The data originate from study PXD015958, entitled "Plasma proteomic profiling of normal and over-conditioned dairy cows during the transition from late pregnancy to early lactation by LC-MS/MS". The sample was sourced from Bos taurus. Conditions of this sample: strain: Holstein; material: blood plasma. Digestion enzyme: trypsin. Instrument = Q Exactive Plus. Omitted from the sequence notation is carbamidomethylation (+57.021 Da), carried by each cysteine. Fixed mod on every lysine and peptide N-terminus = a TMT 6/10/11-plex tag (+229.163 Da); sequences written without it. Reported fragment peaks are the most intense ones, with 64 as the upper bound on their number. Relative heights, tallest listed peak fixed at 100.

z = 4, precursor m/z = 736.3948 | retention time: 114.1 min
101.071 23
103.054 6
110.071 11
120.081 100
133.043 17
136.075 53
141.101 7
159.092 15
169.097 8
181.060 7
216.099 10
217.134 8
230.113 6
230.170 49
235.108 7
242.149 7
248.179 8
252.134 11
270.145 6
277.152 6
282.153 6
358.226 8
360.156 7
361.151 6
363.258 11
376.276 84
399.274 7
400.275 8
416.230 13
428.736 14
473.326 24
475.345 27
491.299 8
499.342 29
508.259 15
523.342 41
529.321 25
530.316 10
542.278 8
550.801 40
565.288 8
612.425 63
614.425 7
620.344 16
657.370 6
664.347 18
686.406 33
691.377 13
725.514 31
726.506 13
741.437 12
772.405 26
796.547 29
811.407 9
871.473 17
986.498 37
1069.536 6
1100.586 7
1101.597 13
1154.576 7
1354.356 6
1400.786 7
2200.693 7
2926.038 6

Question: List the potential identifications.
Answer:
* DALQDVDPATQM[Oxidation]LLLNCLYFK (good)

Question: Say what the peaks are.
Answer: 101.07 [imm(Q)], 120.08 [imm(F)], 133.04 [imm(C(cam))], 136.08 [imm(Y)], 230.17 [intact tag], 252.13 [int(PAT-H2O)], 270.15 [int(PAT)], 376.28 [y1], 416.23 [b2], 523.34 [y2], 529.32 [b3], 657.37 [b4], 686.41 [y3], 772.41 [b5], 871.47 [b6], 986.50 [b7], 1154.58 [b9]